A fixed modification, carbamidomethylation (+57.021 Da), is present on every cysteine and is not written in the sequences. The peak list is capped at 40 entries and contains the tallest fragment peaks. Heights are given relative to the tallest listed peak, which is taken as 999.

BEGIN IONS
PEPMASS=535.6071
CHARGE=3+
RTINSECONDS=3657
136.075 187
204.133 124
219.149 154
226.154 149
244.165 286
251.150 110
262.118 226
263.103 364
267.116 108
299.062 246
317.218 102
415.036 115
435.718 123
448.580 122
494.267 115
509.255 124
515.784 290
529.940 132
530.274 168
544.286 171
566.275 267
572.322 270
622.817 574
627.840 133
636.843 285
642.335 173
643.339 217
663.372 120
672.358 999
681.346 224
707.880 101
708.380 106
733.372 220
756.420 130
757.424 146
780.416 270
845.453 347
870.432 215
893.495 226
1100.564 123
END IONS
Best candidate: GGFVLNFHADTELGK
P(correct): 99%
Mods: none; Molecular formula: C73H109N19O22; Precursor error: +0.0 ppm; Matched intensity: 35%; Backbone bonds with an ion: 8 of 14; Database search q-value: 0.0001; Protein's organism: Mus musculus; Residues whose order the peaks leave open: G1-F3, A9-E12, G14-K15
Peak annotations: 204.133 y2, 262.118 b3, 317.218 y3, 435.718 y8^2, 509.255 y9^2, 566.275 y10^2, 622.817 y11^2, 672.358 y12^2, 733.372 y7, 870.432 y8

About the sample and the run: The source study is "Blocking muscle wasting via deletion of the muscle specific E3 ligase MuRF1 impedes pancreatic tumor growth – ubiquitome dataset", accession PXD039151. Taxonomy: Mus musculus. Cleaved with trypsin. Fragmentation was carried out by HCD, with Orbitrap Fusion Lumos as the instrument.